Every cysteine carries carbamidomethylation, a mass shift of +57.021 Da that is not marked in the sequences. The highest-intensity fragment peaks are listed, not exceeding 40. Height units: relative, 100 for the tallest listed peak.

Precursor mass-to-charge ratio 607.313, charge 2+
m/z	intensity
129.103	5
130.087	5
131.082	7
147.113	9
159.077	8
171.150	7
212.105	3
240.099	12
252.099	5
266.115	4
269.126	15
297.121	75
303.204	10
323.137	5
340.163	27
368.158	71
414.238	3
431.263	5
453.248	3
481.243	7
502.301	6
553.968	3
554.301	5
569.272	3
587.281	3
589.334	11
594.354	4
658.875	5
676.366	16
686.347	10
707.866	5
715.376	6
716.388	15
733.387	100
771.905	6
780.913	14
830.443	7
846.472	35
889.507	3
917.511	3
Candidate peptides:
* (-17.03)-QGAGALGSSAQGVK (90%)
Modifications: cyclisation to pyroglutamate on the N-terminus | Formula: C50H84N16O19 | Calculated mass: 1212.6099 Da | Bond coverage: 10 of 13 | Order taken from the database: Q1-A3, G12-V13
Annotation: 129.103 y1-H2O; 130.087 y1-NH3; 131.082 int SA-CO; 147.113 y1; 159.077 int SA; 212.105 a3; 240.099 b3; 269.126 a4; 297.121 b4; 303.204 y3; 340.163 a5; 368.158 b5; 414.238 y4-NH3; 431.263 y4; 453.248 a6; 481.243 b6; 502.301 y5; 589.334 y6; 676.366 y7; 715.376 y8-H2O; 733.387 y8; 846.472 y9; 917.511 y10

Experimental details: The origin of the sample is Homo sapiens. Note that fragmentation was by HCD.